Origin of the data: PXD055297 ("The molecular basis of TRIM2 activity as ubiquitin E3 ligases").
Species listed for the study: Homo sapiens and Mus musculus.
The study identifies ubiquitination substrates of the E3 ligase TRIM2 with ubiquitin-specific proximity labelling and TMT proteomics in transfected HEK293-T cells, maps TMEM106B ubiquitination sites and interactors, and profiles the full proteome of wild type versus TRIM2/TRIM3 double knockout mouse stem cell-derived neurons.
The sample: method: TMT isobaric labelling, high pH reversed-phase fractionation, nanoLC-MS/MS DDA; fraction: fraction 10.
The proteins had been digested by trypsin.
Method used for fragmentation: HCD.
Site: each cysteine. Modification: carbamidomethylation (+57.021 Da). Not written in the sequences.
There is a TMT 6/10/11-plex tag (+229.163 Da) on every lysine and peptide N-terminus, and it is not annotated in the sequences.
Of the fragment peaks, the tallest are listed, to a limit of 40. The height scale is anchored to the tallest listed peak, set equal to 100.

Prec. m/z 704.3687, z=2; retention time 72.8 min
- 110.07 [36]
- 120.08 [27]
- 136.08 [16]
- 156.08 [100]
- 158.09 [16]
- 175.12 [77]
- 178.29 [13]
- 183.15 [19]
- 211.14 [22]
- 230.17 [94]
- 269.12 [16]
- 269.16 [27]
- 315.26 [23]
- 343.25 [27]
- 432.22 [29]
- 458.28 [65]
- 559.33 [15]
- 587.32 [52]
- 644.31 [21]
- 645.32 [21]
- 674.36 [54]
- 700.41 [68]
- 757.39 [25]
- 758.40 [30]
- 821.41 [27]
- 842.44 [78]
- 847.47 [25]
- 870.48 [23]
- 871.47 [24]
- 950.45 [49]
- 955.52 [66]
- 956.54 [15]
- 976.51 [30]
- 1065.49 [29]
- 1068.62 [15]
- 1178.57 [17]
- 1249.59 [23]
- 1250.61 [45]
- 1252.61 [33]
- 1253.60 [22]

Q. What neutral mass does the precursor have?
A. Neutral mass: 1406.723 Da; formula: (m/z − 1.00728) × 2.

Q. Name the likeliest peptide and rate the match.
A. LDELFEQER
Estimated confidence: 99%

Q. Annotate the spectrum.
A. 120.08 [imm F], 158.09 [y1-NH3], 175.12 [y1], 230.17 [whole tag], 315.26 [a1], 343.25 [b1], 432.22 [y3], 458.28 [b2], 559.33 [a3], 587.32 [b3], 700.41 [b4], 821.41 [y6], 847.47 [b5], 950.45 [y7], 976.51 [b6], 1065.49 [y8]